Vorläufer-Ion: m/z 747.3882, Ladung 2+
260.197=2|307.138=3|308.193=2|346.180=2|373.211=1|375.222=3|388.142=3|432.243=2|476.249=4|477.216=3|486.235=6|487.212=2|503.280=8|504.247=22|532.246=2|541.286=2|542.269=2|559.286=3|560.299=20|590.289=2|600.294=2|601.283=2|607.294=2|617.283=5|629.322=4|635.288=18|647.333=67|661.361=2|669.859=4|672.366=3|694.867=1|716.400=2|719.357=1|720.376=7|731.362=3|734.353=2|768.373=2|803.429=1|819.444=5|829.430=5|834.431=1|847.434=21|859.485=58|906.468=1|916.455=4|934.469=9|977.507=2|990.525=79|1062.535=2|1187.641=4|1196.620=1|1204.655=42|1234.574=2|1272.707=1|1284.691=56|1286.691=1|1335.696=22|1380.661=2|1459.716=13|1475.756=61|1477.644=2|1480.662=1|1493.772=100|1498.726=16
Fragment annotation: 260.197 is y(2); 346.180 is internal MK(hib); 375.222 is y(3); 432.243 is y(4); 476.249 is a(4); 477.216 is internal MK(hib)M; 486.235 is b(4)-H2O; 503.280 is y(5); 504.247 is b(4); 560.299 is y(6); 607.294 is a(5); 629.322 is y(7)-H2O; 635.288 is b(5); 647.333 is y(7); 819.444 is a(7); 829.430 is b(7)-H2O; 847.434 is b(7); 859.485 is y(9); 916.455 is b(8)-H2O; 934.469 is b(8); 990.525 is y(10); 1062.535 is b(10); 1204.655 is y(11); 1234.574 is b(12); 1335.696 is y(12); 1493.772 is prec
Putative peptide: GTMK(hib)MLVSGAGDIK
Match probability: 0.90
Calculated mass: 1492.7629 Da
Intensity explained: 70%
Bond coverage: 10 of 13
Protein: T-complex protein 1 subunit zeta (Cct6a, P80317)
Neutral mass: 1492.762 Da

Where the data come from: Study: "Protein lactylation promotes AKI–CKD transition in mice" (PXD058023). The sample material stems from Mus musculus. Conditions of this sample: material: kidney. Protease: trypsin. Measured on timsTOF Pro. Charge deconvolution was applied to those fragments whose charge was readable.